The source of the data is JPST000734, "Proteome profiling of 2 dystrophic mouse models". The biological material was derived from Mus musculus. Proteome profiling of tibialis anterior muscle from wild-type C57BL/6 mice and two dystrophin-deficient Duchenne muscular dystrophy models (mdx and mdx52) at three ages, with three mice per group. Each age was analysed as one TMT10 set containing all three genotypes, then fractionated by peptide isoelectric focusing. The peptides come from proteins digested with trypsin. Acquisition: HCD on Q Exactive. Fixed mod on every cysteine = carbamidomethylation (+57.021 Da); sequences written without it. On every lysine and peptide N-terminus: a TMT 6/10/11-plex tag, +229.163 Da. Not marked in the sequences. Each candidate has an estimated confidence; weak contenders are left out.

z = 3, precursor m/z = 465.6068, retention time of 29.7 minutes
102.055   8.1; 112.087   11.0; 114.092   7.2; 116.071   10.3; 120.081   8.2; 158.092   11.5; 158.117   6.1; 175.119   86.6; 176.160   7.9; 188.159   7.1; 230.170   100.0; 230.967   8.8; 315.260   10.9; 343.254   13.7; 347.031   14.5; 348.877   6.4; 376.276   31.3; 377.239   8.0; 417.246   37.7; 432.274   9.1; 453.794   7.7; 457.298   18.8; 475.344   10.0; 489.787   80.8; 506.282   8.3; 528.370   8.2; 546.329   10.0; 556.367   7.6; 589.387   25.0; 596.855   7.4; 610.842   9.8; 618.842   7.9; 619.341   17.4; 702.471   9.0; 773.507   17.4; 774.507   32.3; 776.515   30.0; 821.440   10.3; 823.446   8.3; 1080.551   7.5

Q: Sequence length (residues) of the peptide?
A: It has 7 residues.

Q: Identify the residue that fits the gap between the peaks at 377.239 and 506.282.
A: A gap of 129.043 fits glutamate (E), residue mass 129.043.

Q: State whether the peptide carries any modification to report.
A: No reportable modification.

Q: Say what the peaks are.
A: 102.06 [Imm-E], 112.09 [Imm-R-NH3], 120.08 [Imm-F], 158.09 [y1-NH3], 175.12 [y1], 230.17 [intact tag], 377.24 [b1], 417.25 [y3], 432.27 [b3 2+], 489.79 [b4 2+], 506.28 [b2], 546.33 [b5 2+]

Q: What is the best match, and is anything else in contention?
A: FEKDLER
Est. probability: 0.98

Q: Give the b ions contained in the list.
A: b1, b2, b3, b4 and b5.

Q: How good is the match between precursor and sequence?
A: Since the calculated m/z is 465.6063, the error works out to +1.0 ppm.

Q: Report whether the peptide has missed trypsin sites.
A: Missed after K3; count 1.